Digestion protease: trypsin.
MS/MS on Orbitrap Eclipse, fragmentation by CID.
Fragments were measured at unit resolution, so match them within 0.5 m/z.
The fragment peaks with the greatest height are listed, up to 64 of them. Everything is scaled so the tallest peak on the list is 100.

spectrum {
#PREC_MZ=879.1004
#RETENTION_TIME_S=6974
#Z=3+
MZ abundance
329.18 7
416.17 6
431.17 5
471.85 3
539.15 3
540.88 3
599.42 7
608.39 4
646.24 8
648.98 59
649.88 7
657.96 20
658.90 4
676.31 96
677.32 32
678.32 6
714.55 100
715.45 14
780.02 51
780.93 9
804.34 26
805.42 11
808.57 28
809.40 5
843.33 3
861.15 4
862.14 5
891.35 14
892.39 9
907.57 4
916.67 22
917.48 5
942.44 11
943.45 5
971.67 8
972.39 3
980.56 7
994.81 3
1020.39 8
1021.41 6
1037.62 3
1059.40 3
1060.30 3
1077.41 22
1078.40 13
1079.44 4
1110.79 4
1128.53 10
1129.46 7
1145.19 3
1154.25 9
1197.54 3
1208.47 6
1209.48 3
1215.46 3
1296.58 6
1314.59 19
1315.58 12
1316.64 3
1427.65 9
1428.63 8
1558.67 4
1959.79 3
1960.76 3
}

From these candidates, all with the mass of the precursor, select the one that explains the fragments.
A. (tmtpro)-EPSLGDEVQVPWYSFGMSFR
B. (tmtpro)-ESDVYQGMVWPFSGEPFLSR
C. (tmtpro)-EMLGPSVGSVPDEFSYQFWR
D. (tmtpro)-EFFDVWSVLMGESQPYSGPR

Option D, (tmtpro)-EFFDVWSVLMGESQPYSGPR. Matching b and y ions: 2 for A, 2 for B, 3 for C and 17 for D.

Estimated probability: 99%
Fragment annotation: 329.18 = y3 | 416.17 = y4 | 539.15 = y10^2+ | 657.96 = b8^2+ | 676.31 = y6 | 677.32 = y6 13C | 714.55 = b9^2+ | 780.02 = b10^2+ | 804.34 = y7 | 805.42 = y7 13C | 808.57 = b11^2+ | 843.33 = b4 | 891.35 = y8 | 892.39 = y8 13C | 907.57 = b13-18^2+ | 916.67 = b13^2+ | 942.44 = b5 | 943.45 = b5 13C | 971.67 = b14-18^2+ | 980.56 = b14^2+ | 1020.39 = y9 | 1021.41 = y9 13C | 1059.40 = y10-18 | 1077.41 = y10 | 1078.40 = y10 13C | 1128.53 = b6 | 1129.46 = b6 13C | 1145.19 = b17-18^2+ | 1154.25 = b17^2+ | 1197.54 = b7-18 | 1208.47 = y11 | 1209.48 = y11 13C | 1215.46 = b7 | 1296.58 = b8-18 | 1314.59 = b8 | 1315.58 = b8 13C | 1427.65 = b9 | 1428.63 = b9 13C | 1558.67 = b10 | 1959.79 = b14 | 1960.76 = b14 13C